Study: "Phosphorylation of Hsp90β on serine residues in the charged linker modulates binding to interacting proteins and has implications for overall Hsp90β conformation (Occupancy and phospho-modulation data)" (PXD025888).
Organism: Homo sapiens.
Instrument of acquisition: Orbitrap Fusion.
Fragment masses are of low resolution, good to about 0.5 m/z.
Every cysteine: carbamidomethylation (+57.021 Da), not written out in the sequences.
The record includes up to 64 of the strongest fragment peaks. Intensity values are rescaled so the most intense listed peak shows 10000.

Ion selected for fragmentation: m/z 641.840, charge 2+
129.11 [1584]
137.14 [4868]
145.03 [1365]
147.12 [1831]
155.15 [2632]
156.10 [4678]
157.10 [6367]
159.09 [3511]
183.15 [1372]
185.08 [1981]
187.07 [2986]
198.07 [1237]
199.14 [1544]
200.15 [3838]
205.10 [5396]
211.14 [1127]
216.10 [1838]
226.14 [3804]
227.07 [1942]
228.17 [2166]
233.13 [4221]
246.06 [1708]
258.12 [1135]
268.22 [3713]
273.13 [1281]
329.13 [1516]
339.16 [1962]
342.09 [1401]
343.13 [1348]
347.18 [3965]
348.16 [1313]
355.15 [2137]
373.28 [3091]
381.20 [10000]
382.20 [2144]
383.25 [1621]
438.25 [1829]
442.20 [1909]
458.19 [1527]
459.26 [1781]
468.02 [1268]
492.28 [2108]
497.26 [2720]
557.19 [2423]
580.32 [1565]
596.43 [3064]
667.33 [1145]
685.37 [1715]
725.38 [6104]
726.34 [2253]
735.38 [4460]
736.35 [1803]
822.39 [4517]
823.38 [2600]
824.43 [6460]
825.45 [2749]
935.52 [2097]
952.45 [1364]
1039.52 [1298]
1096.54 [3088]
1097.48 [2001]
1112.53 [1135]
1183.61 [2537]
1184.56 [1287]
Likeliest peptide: VSGSQVEVNDIK[Label:13C(6)15N(2)], near certain
PTMs: a heavy SILAC label on K12
Monoisotopic mass: 1281.6656 Da
Bond coverage: 11 of 11
Neutral mass: 1281.665 Da
Fragment assignments: 137.14 y1-H2O+; 155.15 y1+; 159.09 a2+; 187.07 b2+; 216.10 a3+; 226.14 b3-H2O+; 268.22 y2+; 383.25 y3+; 442.20 b5-NH3+; 459.26 b5+; 497.26 y4+; 596.43 y5+; 725.38 y6+; 726.34 y6+ isotope; 824.43 y7+; 825.45 y7+ isotope; 935.52 y8-NH3+; 952.45 y8+; 1039.52 y9+; 1096.54 y10+; 1097.48 y10+ isotope; 1183.61 y11+; 1184.56 y11+ isotope